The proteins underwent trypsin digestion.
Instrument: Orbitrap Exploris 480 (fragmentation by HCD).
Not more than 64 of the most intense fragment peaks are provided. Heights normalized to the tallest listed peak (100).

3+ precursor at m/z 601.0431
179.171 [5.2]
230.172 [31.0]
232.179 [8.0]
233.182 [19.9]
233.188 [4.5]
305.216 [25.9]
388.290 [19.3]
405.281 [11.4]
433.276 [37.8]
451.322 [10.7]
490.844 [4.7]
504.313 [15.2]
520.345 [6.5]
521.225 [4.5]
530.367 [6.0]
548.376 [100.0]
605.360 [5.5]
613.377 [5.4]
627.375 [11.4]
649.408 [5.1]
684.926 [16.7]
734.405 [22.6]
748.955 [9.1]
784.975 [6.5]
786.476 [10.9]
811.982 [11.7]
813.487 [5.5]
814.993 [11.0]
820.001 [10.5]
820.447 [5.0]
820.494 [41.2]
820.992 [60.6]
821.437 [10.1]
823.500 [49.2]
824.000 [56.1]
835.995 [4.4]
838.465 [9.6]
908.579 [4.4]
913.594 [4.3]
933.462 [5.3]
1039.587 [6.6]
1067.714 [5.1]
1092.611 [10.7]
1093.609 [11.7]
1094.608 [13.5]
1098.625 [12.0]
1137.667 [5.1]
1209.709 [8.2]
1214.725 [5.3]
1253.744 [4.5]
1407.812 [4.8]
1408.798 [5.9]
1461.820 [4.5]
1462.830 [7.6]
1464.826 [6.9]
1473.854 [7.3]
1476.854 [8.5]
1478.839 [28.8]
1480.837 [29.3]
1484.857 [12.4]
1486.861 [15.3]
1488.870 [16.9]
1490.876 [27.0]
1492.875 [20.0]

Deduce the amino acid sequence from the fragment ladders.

Neutral precursor mass: 1800.107 Da, from m/z 601.0431 at charge 3+.

y ions: C-terminus first, starting mass water plus a proton (19.018):
y1 451.322: +432.304 = K(+304.21)
y2 548.376: +97.054 = P
y4 1067.714: +519.338 = a mass that would fit K(+304.21) + S
End of the y ladder to MH+: 733.40 = a gap of unknown composition

b series (read from the N-terminus; start 1.007, a proton):
b1 433.276: +432.269 = Q with the terminal +304.21
b2 504.313: +71.037 = A
b3 605.360: +101.047 = T
b4 734.405: +129.045 = E
b5 821.437: +87.032 = S
b6 1253.744: +432.307 = K(+304.21)
Beyond the last b ion, up to the whole peptide (MH+, less water): 529.36 = a mass that would fit K(+304.21) + P

Record: peptide [TMTpro]-QATESK[TMTpro]PK[TMTpro], matched; mass 1800.093 Da, calculated.

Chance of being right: 0.99
Labelled peaks: {"tag ion": 305.22, "a1": 405.28, "b1": 433.28, "y1": 451.32, "y3++": 490.84, "b2": 504.31, "y2-H2O": 530.37, "y2": 548.38, "b3": 605.36, "b6++": 627.38, "y6++": 649.41, "y7++": 684.93, "b4": 734.41, "b5": 821.44, "y4": 1067.71, "b6": 1253.74}